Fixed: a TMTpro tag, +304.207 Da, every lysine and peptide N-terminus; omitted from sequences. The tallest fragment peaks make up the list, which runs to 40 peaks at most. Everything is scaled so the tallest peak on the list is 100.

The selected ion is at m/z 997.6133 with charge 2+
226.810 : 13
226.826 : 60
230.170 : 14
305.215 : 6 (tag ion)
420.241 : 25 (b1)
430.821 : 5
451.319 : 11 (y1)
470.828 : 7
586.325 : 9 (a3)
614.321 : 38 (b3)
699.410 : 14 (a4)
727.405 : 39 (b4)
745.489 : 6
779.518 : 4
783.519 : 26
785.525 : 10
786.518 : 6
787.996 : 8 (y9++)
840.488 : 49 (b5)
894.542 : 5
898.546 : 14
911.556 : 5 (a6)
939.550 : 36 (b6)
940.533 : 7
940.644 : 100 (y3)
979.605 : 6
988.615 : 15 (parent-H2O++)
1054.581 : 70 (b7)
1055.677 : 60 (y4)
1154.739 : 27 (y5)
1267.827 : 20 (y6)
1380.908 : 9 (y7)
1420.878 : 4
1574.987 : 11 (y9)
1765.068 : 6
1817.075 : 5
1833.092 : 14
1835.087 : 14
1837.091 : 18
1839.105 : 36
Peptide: DGHLIVN(+0.98)GKK
Posterior probability: 0.99
Chemical formula: C71[13C]21H155N17[15N]6O24 | Theoretical neutral mass: 1993.2142 Da | Explained intensity: 66% | Neutral mass: 1993.212 Da | Residues whose order the peaks leave open: G2-H3, G8-K9

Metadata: Protease for the digest: trypsin. What were the spectra measured on? Orbitrap Fusion Lumos.